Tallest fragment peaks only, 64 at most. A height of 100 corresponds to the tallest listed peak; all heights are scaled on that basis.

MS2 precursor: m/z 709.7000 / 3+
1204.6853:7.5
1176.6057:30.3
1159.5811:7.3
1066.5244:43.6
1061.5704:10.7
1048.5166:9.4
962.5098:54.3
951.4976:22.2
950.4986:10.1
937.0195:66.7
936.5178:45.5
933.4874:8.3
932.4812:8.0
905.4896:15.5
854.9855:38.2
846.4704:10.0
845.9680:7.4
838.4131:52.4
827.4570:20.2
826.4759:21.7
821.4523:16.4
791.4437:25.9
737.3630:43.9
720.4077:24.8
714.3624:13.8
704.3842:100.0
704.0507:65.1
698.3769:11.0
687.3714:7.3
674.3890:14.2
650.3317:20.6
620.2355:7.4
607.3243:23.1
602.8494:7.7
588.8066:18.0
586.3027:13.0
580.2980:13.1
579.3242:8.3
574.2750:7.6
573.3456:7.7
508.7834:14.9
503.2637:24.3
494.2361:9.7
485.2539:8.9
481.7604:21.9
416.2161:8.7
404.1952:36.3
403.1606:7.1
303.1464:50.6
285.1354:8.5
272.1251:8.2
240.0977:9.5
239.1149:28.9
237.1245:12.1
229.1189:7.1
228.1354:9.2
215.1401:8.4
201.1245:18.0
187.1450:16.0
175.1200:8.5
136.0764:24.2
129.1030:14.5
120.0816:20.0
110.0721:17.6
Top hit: VQEHLLANGVDLTSFVTHF (prob. 0.90)
Modifications: none | Formula: C97H147N25O29 | Calculated mass: 2126.0797 Da | Precursor mass error: -0.7 ppm | Intensity explained: 54% | Bonds covered: 15 of 18 | Protein: V-type proton ATPase subunit C 2 (ATP6V1C2, Q8NEY4) | Residues: 86-104 | Precursor neutral mass: 2126.078 Da
Peaks accounted for: 303.15 -> y(2), 404.20 -> y(3), 503.26 -> y(4), 650.33 -> y(5), 737.36 -> y(6), 838.41 -> y(7), 951.50 -> y(8), 1066.52 -> y(9), 228.14 -> b(2), 494.24 -> b(4), 607.32 -> b(5), 720.41 -> b(6), 791.44 -> b(7), 905.49 -> b(8), 962.51 -> b(9), 481.76 -> b(9)++, 1061.57 -> b(10), 1176.61 -> b(11), 588.81 -> b(11)++, 285.14 -> y(2)-H2O, 485.25 -> y(4)-H2O, 933.49 -> y(8)-H2O, 1048.52 -> y(9)-H2O, 1159.58 -> b(11)-NH3, 580.30 -> b(11)-NH3++, 579.32 -> a(5), 187.15 -> int. LT-CO, 201.12 -> int. VT, 215.14 -> int. LT, 229.12 -> int. DL, 239.11 -> int. TH, 272.13 -> int. GVD, 110.07 -> imm(H), 120.08 -> imm(F)

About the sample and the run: Sample species: Homo sapiens. Fragment ions were generated by HCD.